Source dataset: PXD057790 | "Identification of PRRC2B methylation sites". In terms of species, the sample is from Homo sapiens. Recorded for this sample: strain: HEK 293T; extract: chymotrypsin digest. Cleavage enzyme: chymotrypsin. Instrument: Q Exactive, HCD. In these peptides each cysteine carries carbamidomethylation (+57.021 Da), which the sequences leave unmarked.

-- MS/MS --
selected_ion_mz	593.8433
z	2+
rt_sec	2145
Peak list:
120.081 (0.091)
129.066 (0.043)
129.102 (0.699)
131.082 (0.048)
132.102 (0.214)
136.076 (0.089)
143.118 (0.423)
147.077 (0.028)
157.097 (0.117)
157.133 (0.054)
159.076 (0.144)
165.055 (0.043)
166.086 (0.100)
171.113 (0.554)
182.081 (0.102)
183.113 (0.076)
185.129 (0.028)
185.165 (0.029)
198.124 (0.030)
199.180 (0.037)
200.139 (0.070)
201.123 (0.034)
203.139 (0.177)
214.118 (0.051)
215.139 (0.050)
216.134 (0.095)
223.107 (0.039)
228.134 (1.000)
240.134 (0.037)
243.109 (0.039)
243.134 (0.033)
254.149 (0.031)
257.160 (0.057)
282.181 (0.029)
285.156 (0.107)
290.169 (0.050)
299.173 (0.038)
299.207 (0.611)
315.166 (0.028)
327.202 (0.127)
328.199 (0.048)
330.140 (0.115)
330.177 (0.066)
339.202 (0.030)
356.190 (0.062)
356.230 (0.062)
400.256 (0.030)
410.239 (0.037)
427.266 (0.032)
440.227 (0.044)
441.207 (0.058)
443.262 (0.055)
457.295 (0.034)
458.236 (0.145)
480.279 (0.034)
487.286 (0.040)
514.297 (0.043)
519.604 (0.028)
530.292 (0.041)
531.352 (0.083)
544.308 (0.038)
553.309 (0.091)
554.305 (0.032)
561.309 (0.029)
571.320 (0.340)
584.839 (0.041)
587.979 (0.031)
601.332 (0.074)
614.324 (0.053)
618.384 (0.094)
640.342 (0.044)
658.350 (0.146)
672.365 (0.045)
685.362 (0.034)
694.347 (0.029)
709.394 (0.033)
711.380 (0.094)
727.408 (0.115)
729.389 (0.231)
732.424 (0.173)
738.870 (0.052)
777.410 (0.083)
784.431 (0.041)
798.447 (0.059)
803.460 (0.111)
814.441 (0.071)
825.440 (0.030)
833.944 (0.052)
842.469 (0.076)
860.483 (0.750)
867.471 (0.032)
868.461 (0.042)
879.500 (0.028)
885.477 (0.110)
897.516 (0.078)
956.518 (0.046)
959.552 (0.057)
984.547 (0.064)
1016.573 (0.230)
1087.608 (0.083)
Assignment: VAGVGANSKISAL
Assignment confidence: secure, 99%
Molecular formula: C51H91N15O17; Theoretical neutral mass: 1185.6717 Da; Precursor mass error: +0.3 ppm; Intensity explained: 66%; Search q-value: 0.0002; Source protein: GTP-binding protein 10 (GTPBP10, A4D1E9); Protein positions: 68-80; Taxon: Homo sapiens; Precursor neutral mass: 1185.672 Da; Order taken from the database: none
Fragment matches: 129.066 [internal AG], 129.102 [internal GV-CO], 131.082 [internal SA-CO], 132.102 [y1], 143.118 [a2], 157.097 [internal GV], 159.076 [internal SA], 171.113 [b2], 183.113 [internal IS-H2O], 185.129 [y2-H2O], 198.124 [internal SK-H2O], 200.139 [a3], 201.123 [internal IS], 203.139 [y2], 214.118 [internal GVG], 216.134 [internal SK], 228.134 [b3], 243.109 [internal GAN], 285.156 [internal AGVG], 290.169 [y3], 299.207 [a4], 327.202 [b4], 330.140 [internal GANS], 330.177 [internal NSK], 400.256 [internal KISA], 443.262 [internal NSKI], 480.279 [y10 2+], 531.352 [y5], 544.308 [y12 2+], 584.839 [precursor-H2O 2+], 618.384 [y6], 732.424 [y7], 784.431 [b9], 803.460 [y8], 842.469 [y9-H2O], 860.483 [y9], 879.500 [b10-H2O], 897.516 [b10], 959.552 [y10], 984.547 [b11], 1016.573 [y11], 1087.608 [y12]